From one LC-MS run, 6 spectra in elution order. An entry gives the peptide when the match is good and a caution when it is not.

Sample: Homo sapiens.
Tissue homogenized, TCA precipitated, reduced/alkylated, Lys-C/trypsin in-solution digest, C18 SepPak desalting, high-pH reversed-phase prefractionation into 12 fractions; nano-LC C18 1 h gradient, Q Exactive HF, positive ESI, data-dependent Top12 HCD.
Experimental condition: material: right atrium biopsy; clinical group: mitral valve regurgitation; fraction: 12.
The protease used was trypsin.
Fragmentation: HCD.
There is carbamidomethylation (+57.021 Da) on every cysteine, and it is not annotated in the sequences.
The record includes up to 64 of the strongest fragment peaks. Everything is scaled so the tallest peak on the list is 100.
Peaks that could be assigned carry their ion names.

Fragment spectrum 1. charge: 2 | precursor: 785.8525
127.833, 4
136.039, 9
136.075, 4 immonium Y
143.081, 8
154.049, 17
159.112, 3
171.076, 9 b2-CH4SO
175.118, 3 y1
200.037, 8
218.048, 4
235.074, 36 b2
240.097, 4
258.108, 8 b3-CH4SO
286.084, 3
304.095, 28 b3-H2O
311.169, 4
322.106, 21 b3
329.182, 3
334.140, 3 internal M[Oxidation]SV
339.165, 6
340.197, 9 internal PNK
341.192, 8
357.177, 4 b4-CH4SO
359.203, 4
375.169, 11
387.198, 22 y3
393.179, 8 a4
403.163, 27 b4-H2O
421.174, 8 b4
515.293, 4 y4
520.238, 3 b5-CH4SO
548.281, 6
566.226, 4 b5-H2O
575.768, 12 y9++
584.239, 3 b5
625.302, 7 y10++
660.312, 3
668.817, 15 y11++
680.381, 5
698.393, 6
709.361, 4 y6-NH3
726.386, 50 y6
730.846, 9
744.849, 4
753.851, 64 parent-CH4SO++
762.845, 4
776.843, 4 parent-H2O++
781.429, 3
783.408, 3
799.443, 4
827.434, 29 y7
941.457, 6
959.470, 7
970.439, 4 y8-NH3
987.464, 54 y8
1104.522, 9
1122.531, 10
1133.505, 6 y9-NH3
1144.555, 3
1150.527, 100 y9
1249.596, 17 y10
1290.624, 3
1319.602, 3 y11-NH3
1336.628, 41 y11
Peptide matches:
- SM[Oxidation]SVYCTPNKPS[Formyl]R (high, 85%)

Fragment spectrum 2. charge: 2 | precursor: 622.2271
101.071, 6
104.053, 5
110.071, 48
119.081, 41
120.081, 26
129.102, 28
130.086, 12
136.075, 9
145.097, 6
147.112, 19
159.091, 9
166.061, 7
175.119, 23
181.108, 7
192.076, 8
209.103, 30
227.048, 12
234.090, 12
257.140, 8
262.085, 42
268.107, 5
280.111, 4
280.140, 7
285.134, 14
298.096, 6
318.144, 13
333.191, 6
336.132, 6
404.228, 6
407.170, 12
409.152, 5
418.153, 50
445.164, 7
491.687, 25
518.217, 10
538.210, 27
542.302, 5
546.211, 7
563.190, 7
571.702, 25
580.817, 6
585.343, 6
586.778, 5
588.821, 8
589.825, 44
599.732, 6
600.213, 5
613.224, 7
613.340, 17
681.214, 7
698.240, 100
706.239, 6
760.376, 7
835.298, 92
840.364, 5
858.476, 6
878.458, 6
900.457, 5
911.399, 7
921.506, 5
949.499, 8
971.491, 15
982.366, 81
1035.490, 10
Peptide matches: unknown

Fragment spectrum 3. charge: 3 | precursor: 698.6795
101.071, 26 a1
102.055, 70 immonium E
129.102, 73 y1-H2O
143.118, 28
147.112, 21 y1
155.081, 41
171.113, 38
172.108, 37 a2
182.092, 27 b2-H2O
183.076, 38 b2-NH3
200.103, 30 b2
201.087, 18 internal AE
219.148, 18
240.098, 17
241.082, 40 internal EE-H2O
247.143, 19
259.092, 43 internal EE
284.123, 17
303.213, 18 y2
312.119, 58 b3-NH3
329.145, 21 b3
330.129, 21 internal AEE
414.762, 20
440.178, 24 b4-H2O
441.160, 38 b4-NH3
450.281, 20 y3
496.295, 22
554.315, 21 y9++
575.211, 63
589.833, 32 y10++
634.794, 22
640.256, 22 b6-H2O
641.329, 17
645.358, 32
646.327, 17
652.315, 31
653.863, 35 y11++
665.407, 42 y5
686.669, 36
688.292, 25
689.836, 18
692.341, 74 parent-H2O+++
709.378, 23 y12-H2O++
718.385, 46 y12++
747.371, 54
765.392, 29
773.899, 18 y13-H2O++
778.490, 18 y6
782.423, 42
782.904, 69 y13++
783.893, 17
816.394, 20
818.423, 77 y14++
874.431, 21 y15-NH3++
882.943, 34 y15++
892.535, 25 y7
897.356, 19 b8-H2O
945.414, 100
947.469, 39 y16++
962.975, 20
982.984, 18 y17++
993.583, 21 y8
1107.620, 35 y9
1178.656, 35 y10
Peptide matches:
- QAEEAEEQANTNLSKFRK selected as M+1 (very high, 99%)

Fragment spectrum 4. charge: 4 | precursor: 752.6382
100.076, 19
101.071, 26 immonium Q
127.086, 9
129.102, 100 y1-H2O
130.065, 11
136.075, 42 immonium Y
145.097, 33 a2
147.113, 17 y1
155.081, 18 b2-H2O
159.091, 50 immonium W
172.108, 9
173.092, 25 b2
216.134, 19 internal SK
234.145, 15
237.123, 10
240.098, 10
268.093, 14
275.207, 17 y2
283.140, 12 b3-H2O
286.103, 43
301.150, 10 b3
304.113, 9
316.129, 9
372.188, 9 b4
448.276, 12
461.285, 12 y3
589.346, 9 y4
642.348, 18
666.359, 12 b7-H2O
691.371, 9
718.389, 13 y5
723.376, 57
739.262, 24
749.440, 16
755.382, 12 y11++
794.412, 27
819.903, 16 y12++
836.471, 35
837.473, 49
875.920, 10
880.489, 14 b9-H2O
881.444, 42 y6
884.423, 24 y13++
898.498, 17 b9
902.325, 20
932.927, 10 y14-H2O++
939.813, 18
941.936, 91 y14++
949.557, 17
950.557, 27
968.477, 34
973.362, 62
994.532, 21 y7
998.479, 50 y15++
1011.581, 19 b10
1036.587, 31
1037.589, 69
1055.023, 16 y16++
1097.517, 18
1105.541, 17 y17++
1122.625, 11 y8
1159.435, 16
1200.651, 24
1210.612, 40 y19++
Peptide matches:
- ATQASKPLTLIDEEEEEKLYEQWKK selected as M+1 (very high, 99%)

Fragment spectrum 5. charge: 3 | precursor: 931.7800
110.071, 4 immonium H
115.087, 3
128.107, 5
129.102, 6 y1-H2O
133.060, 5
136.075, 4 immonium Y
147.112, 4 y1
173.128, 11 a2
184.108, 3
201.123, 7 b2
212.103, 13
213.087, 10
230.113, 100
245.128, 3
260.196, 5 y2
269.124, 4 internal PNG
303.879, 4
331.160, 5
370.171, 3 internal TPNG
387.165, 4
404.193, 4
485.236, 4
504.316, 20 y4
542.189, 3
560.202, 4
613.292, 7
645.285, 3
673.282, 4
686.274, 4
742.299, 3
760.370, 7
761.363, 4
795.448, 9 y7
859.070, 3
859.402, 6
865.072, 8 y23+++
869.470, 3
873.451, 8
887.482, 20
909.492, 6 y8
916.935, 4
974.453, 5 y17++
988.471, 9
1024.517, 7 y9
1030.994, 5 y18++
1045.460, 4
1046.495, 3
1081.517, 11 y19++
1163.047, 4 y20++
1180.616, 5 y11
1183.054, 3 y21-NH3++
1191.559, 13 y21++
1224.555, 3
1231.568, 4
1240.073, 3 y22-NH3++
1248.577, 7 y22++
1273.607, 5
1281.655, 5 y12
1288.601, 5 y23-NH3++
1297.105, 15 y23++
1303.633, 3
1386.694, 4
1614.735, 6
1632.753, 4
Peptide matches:
- VTPNGYTLDQCIQTGVDNPGHPFIK with a sodium ion in place of a proton (+21.982 Da); the site is not settled (high, 90%)

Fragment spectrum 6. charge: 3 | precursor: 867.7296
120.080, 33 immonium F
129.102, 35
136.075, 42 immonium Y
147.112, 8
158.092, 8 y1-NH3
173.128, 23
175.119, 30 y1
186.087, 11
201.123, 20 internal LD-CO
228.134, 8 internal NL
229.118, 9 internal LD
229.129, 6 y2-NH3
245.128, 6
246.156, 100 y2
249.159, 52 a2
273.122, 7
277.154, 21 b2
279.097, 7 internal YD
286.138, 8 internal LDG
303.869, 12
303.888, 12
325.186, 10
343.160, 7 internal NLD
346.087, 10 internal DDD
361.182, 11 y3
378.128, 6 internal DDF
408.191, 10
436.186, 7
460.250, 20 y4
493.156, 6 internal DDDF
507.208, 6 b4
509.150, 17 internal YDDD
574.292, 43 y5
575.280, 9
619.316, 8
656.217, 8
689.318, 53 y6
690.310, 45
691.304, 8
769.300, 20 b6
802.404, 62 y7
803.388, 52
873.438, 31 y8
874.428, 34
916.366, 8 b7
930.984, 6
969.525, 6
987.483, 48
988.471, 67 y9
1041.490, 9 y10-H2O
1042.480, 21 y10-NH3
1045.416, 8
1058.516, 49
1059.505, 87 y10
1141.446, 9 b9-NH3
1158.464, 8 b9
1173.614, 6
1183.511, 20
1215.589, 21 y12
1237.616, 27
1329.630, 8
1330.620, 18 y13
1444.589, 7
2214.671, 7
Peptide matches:
- IYDDDFFQNLDGVAN[Deamidated]ALDNVDAR (moderate, 80%)
- IYDDDFFQNLDGVANALDN[Deamidated]VDAR (very low, 5%)